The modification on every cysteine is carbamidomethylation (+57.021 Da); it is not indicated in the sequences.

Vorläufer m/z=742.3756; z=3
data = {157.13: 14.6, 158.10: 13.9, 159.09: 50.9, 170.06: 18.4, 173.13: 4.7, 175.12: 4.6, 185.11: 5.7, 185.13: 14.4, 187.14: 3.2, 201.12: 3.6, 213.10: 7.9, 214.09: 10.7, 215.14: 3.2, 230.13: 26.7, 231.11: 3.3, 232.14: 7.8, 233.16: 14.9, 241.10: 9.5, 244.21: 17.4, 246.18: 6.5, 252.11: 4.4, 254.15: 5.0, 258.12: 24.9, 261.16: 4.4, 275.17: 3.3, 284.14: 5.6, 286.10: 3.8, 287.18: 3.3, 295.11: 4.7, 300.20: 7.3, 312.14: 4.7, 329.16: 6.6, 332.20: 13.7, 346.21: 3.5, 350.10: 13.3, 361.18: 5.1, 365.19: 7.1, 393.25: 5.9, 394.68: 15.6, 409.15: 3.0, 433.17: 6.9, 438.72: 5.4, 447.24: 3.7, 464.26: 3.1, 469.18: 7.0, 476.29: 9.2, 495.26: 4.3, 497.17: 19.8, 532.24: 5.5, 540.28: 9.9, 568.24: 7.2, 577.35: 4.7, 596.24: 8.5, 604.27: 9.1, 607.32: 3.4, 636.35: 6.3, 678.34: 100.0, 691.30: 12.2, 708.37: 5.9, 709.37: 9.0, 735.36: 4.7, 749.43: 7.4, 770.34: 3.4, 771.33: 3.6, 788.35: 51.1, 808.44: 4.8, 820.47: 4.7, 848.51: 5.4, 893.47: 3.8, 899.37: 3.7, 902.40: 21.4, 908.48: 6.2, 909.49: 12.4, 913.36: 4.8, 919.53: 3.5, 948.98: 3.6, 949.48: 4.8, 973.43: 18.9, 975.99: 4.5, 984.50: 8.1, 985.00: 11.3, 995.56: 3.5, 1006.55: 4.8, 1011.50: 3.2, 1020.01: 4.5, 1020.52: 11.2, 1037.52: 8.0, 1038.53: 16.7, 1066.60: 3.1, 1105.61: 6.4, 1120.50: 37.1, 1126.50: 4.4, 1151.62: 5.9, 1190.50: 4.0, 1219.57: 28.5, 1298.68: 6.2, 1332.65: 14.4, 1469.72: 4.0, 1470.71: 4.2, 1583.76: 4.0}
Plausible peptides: {"WAATVLNHLVFANPSNEEGR": 0.99}
Molecular formula: C99H149N29O30
Monoisotopic mass: 2224.1025 Da
Precursor error: +1.1 ppm
Matched intensity: 45%
Bond coverage: 16 of 19
Residues the ladder does not order: T4-L6, N16-E17
Peak labels:
* 788.35 = y7
* 159.09 = imm W
* 1120.50 = y10
* 1219.57 = y11
* 230.13 = a2
* 258.12 = b2
* 902.40 = y8
* 973.43 = y9
* 394.68 = y7 2+
* 1332.65 = y12
* 691.30 = y6
* 985.00 = y18 2+ isotope
* 604.27 = y5
* 984.50 = y18 2+
* 232.14 = y2
* 365.19 = internal LNH
* 329.16 = b3
* 1105.61 = b10
* 438.72 = b8-NH3 2+
* 361.18 = y3
* 1006.55 = b9
* 949.48 = y17 2+ isotope
* 173.13 = internal TV-CO
* 735.36 = y13 2+
* 175.12 = y1
* 975.99 = y18-NH3 2+
* 1020.01 = y19 2+
* 252.11 = internal NH
* 495.26 = b9-NH3 2+
* 1583.76 = y14
* 1469.72 = y13
* 893.47 = b8
* 447.24 = b8 2+
* 201.12 = internal TV
* 948.98 = y17 2+
* 771.33 = y7-NH3
* 770.34 = y7-H2O
* 1011.50 = y19-NH3 2+
* 464.26 = internal VLNH
Another precursor seems to contribute: AIFIETVTNFAQK, charge 2, m/z 741.40; its peaks: b2 185.13, y2 275.17, b3 332.20, y3 346.21, y5 607.32, y6 708.37, y8 908.48, y9 1037.52

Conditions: The sample comes from Entamoeba histolytica HM-1:IMSS. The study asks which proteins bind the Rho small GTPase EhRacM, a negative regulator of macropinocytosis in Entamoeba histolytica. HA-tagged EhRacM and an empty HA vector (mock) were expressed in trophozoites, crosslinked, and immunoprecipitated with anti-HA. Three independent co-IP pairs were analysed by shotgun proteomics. DSP crosslinking, anti-HA agarose immunoprecipitation, HA-peptide elution; SP3 cleanup, reduction/alkylation, on-bead trypsin digestion; nanoLC C18 reverse-phase, Orbitrap Fusion Lumos DDA with HCD; Mascot/Scaffold search. Sample details: strain: HM-1:IMSS; material: trophozoites; genotype: empty vector (pEhEx-HA mock); treatment: DSP crosslinking; medium: BIS medium; extract: anti-HA co-immunoprecipitation eluate. Digestion of the proteins employed trypsin. Acquired on Orbitrap Fusion Lumos.